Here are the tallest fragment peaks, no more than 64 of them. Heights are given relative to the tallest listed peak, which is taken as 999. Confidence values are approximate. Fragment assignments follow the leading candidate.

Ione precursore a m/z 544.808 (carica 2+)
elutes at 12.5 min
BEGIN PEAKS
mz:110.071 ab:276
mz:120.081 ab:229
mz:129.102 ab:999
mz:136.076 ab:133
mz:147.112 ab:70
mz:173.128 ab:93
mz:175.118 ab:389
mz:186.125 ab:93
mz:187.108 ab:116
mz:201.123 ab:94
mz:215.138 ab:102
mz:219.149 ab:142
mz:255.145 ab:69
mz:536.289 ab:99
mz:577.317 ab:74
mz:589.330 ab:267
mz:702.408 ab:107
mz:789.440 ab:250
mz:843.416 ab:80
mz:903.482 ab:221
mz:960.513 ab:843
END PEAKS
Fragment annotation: y1 +R 175.12, y5 589.33, y6 +L 702.41, y7 +S 789.44, y8 +N 903.48, y9 +G 960.51, b2 +KG 186.13, precursor-NH3++ 536.29, int(SL-CO) 173.13, int(SL) 201.12, int(LT) 215.14
First choice: KGNSLTEAIR (prob. 99%)
Modifications: none
Molecular formula: C45H81N15O16
Calculated monoisotopic mass: 1087.5986 Da
Backbone bonds with an ion: 6 of 9
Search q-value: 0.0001
Protein: Uncharacterized protein (AFUB_097500, B0YE15)
Protein positions: 124-133
Precursor neutral mass: 1087.601 Da
Specificity: one end was not made by the enzyme
Order not fixed by the main ion series: T6-I9

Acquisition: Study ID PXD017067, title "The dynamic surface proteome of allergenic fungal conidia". Digestion was done with trypsin. The measurements were made on Q Exactive.